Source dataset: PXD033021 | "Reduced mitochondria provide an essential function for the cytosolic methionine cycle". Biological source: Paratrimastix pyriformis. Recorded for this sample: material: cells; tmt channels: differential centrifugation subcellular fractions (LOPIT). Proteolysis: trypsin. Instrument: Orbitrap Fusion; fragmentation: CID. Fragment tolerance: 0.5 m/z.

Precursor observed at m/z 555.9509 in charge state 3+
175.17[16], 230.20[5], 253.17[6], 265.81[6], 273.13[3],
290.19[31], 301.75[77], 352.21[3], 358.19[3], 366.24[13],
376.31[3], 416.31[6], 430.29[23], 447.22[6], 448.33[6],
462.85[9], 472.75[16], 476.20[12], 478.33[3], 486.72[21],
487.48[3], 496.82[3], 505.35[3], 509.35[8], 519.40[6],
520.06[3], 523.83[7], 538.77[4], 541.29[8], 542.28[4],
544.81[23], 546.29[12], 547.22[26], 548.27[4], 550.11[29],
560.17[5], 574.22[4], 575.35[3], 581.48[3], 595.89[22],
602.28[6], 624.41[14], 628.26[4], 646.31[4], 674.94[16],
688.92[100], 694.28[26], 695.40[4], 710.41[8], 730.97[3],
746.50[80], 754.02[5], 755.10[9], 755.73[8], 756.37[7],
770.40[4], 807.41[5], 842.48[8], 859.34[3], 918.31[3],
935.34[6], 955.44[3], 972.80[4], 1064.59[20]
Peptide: (+229.16)-RTDEQLFAGEDR
Confidence: very strong, 99%
Modified residues: a TMT 6/10/11-plex tag on the N-terminus
Cleavages seen: 9 of 11
Protein: U3 small nucleolar RNA-associated protein 12 (PAPYR_6107, A0ABQ8UIC0)
Residues: 1006-1017
Precursor neutral mass: 1664.831 Da
Residues the ladder does not order: R1-D3
Annotated peaks: 175.17 [y1], 273.13 [y2-NH3], 290.19 [y2], 301.75 [b3^2+], 358.19 [a1], 366.24 [b4^2+], 430.29 [b5^2+], 476.20 [y4], 486.72 [b6^2+], 547.22 [y5], 548.27 [y5 isotope], 550.11 [precursor-H2O^3+], 595.89 [b8^2+], 602.28 [b3], 624.41 [b9^2+], 688.92 [b10^2+], 694.28 [y6], 695.40 [y6 isotope], 746.50 [b11^2+], 807.41 [y7], 842.48 [b5-NH3], 1064.59 [y9]